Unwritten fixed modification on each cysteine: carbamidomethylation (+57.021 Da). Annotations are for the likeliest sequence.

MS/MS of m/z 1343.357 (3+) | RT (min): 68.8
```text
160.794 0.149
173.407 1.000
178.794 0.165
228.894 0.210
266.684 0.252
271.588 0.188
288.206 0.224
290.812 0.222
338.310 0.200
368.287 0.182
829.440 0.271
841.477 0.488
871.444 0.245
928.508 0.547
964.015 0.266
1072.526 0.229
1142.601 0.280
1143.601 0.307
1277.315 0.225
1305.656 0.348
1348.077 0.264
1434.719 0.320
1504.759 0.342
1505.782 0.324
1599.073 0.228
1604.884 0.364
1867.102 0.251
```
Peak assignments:
y8: 928.508
y7: 841.477
y11: 1305.656
y13: 1504.759
y10 M+1: 1143.601
y10: 1142.601
b10: 1072.526
y2: 288.206
Putative peptide: EGTDVTLIGWGPSMALILAAADELVAQYDVSPEVIDLR
How sure: 60%
Could also be: n/a

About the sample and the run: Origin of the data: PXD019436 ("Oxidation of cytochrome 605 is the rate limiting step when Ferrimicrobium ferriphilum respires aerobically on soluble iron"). Source organism: Ferrimicrobium acidiphilum DSM 19497. Recorded for this sample: strain: DSM 19497; material: cells. Proteolysis was carried out with trypsin. The instrument was Orbitrap Fusion, and the fragmentation method was HCD.